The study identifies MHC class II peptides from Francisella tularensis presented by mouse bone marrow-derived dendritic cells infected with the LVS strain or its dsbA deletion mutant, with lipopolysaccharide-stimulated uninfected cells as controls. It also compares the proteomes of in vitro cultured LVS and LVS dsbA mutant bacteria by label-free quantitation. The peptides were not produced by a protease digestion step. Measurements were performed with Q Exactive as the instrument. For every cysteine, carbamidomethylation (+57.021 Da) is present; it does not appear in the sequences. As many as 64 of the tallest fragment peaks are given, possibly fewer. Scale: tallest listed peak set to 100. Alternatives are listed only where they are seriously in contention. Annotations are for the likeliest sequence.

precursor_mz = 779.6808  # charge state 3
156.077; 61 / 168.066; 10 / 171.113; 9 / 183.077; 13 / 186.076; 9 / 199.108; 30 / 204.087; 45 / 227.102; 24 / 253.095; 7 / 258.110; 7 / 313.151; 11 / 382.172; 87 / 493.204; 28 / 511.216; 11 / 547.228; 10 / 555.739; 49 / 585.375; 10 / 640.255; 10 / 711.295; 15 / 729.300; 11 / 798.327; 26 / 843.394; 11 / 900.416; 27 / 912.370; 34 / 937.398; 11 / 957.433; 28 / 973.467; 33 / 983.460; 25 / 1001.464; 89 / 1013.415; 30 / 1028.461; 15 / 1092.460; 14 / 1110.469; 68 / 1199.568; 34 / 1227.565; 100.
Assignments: 156.077 [y1 +H] | 382.172 [y3 +PE] | 511.216 [y4 +E] | 640.255 [y5 +E] | 711.295 [y6 +A] | 798.327 [y7 +S] | 912.370 [y8 +N] | 1013.415 [y9 +T] | 1110.469 [y10 +P] | 555.739 [y10^2] | 843.394 [b8] | 900.416 [b9 +G] | 1001.464 [b10 +T] | 1227.565 [b12 +PE] | 493.204 [y4-H2O] | 1092.460 [y10-H2O] | 547.228 [y10-NH3^2] | 183.077 [b2-NH3] | 983.460 [b10-H2O] | 973.467 [a10] | 1199.568 [a12] | 171.113 [TP-CO internal] | 199.108 [TP internal] | 227.102 [PE internal] | 258.110 [QE internal] | 313.151 [PTN internal]
ID: AQEDSRGVGTPEPTNSAEEPEH (prob. 0.99)
Chemical formula: C94H145N29O41; Order not shown by the fragments: A1-V8, P11-E12, P20-E21